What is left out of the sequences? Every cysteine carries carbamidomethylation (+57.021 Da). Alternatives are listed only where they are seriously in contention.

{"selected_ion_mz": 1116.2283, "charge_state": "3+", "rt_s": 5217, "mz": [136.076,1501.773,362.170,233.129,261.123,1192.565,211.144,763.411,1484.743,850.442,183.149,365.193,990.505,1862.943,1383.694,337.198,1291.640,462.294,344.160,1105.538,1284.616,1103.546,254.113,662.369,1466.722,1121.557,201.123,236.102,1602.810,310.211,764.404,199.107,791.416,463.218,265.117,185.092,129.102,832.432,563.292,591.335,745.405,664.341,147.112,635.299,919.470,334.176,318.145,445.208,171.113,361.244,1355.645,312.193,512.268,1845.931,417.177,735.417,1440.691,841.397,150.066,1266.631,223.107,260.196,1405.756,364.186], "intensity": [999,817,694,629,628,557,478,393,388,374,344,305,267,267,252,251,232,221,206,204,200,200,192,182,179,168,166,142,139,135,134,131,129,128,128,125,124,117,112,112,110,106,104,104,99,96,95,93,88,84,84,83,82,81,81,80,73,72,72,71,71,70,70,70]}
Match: GIGHPTTVSPSSYVTPYTPLVSDAQEAETTLK
Probability: 0.99
Elemental formula: C148H232N36O52
Calculated mass: 3345.6616 Da
Measured neutral mass: 3345.663 Da
Residues the ladder does not order: G1-I2, G3-H4, P5-T6, P10-S12, P16-Y17, P19-L20
What each peak is: 136.076 immonium Y | 1501.773 y14 | 362.170 int TPY | 233.129 int PY-CO | 261.123 int PY | 1192.565 y11 | 211.144 int PL | 763.411 b8 | 1484.743 b15 | 850.442 b9 | 183.149 int PL-CO | 365.193 b4 | 990.505 y9 | 1862.943 y17 | 1383.694 b14 | 337.198 a4 | 1291.640 y12 | 462.294 y4 | 344.160 int TPY-H2O | 1105.538 y10 | 1284.616 b13 | 1103.546 b12-H2O | 662.369 y6 | 1466.722 b15-H2O | 1121.557 b12 | 201.123 int TV | 1602.810 y15 | 310.211 int PLV | 199.107 int PT | 791.416 y7 | 463.218 int TPYT | 265.117 int YT | 185.092 int SP | 129.102 y1-H2O | 832.432 b9-H2O | 563.292 b6 | 591.335 y5 | 745.405 b8-H2O | 664.341 b7 | 147.112 y1 | 635.299 int PSSYVT | 919.470 y8 | 171.113 b2 | 361.244 y3 | 312.193 int TPL | 512.268 int PLVSD | 735.417 a8 | 260.196 y2 | 364.186 int YVT

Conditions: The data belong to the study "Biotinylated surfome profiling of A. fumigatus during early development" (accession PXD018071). Sample: Aspergillus fumigatus CEA10. Protein cleavage by trypsin. Tandem mass spectra were obtained on Q Exactive HF.